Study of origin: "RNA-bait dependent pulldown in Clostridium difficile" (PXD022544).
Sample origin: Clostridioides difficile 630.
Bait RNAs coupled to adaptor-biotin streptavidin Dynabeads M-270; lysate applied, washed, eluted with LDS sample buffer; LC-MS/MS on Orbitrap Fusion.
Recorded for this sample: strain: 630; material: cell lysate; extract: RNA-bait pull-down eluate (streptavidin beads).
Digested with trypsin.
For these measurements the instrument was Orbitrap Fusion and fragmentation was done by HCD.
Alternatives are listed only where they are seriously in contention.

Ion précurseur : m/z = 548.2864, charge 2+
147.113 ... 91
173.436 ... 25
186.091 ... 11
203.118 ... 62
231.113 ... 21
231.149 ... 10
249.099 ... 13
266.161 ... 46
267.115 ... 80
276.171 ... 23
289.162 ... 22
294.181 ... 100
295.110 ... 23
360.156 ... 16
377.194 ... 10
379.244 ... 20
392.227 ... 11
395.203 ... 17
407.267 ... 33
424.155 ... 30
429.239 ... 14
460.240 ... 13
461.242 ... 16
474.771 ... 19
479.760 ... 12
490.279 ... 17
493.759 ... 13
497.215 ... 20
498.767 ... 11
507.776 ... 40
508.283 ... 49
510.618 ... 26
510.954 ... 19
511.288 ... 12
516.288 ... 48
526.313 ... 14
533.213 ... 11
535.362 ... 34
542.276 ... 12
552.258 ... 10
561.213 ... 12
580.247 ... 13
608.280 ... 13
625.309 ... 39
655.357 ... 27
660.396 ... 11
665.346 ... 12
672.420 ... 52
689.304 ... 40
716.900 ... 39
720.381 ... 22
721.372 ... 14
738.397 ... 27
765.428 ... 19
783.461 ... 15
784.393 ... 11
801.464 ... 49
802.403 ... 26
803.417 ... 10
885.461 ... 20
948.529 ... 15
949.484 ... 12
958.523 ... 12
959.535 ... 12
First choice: M(+15.99)FEHKIFK
ID confidence: very high
Chemical formula: C52H78N12O12S
Intensity explained: 61%
Backbone bonds with an ion: 7 of 7
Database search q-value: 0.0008
Protein: Polyribonucleotide nucleotidyltransferase (pnp, Q18BI4)
Location: 1-8
Species: Clostridioides difficile
Observed mass: 1094.558 Da
Peaks accounted for:
y(1)	147.113
b(2)-CH4SO	231.113
HK internal	266.161
a(2)	267.115
y(2)-H2O	276.171
y(2)	294.181
b(2)	295.110
b(3)-CH4SO	360.156
EHK-H2O internal	377.194
HKI internal	379.244
y(6)-H2O++	392.227
EHK internal	395.203
y(3)	407.267
b(3)	424.155
y(7)++	474.771
b(4)-CH4SO	497.215
precursor-CH4SO++	516.288
HKIF internal	526.313
y(4)	535.362
FEHK internal	542.276
b(4)	561.213
b(5)-CH4SO	625.309
y(5)	672.420
b(5)	689.304
b(6)-CH4SO	738.397
y(6)-H2O	783.461
b(6)-H2O	784.393
y(6)	801.464
b(6)	802.403
b(7)-CH4SO	885.461
y(7)	948.529